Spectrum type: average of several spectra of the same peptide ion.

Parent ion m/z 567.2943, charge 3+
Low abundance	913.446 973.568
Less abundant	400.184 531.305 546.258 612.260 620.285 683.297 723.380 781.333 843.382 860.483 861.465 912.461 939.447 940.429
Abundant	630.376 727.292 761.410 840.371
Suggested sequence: RENPDDLVMVLAEAK [secure, 99%]
Elemental formula: C72H122N20O25S
Bonds covered: 7 of 14
Peaks accounted for: b3 at 400.184 | y5 at 531.305 | b5 at 612.260 | y6 at 630.376 | b6 at 727.292 | y7 at 761.410 | b7 at 840.371 | y8 at 860.483 | b8 at 939.447 | y9 at 973.568

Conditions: Sample source (organism): Zea mays. The fragmentation method was CID.